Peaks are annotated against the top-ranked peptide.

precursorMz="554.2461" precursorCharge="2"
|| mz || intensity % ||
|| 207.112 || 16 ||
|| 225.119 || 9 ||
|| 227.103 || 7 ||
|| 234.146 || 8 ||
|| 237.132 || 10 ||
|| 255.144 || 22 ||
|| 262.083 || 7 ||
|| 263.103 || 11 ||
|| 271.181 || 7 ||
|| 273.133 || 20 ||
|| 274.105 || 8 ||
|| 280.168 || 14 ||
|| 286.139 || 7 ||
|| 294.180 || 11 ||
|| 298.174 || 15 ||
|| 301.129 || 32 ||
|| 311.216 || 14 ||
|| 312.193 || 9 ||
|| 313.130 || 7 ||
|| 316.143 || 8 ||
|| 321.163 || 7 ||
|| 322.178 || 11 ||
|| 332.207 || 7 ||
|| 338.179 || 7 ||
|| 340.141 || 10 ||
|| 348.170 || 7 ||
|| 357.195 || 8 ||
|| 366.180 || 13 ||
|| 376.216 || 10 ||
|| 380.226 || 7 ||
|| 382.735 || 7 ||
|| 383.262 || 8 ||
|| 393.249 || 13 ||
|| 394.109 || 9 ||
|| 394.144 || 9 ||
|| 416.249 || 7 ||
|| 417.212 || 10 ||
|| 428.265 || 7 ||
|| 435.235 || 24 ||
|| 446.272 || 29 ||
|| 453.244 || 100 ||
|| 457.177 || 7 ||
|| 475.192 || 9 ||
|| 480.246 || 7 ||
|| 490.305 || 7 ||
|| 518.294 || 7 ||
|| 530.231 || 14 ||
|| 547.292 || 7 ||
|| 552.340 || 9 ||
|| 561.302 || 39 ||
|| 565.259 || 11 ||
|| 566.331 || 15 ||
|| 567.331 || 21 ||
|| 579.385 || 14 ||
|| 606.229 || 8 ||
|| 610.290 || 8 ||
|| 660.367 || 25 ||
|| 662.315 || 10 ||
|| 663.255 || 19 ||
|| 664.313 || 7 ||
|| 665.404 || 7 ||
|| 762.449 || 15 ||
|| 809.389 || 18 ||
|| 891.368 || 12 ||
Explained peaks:
m/z 234.146: y2
m/z 480.246: y4
m/z 416.249: y4-CH4SO
m/z 547.292: y5-CH4SO
m/z 662.315: y6-CH4SO
m/z 809.389: y7-CH4SO
m/z 207.112: a2
Top hit: SFFDMM[Oxidation]VSK (0.80); alternatively SFFDM[Oxidation]MVSK (0.10)
Observed mass: 1106.478 Da

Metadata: In terms of species, the sample is from Arabidopsis thaliana. Enzyme used for proteolysis: trypsin. Spectra were acquired on maXis.